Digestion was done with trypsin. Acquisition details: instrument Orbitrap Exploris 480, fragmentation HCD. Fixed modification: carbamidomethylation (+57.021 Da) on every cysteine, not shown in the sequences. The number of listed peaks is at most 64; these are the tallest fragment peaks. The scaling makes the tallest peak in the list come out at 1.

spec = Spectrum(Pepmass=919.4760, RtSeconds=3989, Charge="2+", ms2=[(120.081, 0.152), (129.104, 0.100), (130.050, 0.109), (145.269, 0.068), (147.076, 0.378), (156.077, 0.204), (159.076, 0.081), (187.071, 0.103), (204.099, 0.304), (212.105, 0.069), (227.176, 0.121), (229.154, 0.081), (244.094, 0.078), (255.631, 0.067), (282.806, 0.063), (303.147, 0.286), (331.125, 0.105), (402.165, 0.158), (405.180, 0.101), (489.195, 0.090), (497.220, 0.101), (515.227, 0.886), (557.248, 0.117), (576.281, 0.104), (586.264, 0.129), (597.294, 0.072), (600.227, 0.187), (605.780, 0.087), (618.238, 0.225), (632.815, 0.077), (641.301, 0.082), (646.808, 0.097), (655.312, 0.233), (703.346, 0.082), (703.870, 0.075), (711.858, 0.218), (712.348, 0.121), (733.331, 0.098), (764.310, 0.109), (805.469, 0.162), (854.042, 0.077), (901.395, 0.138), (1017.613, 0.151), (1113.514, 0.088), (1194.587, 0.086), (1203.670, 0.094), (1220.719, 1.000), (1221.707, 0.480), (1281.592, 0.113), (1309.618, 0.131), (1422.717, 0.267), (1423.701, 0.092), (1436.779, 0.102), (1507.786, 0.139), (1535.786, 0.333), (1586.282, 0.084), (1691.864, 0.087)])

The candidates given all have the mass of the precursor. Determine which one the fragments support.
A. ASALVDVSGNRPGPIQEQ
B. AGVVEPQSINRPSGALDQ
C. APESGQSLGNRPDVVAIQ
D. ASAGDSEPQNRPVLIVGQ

ASAGDSEPQNRPVLIVGQ (D).

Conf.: 99%
Peaks accounted for:
y(1)-NH3: 130.050
y(1): 147.076
b(2): 159.076
y(2)-NH3: 187.071
y(2): 204.099
b(3)-H2O: 212.105
internal LI: 227.176
internal AGD: 244.094
internal SAGD: 331.125
b(5): 402.165
b(6): 489.195
b(11)++: 557.248
b(7)-H2O: 600.227
b(12)++: 605.780
b(7): 618.238
b(13)-NH3++: 646.808
b(13)++: 655.312
b(14)-NH3++: 703.346
b(14)++: 711.858
b(11): 1113.514
y(11)-NH3: 1203.670
y(11): 1220.719
b(13): 1309.618
b(14): 1422.717
y(13): 1436.779
a(15): 1507.786
b(15): 1535.786
b(17): 1691.864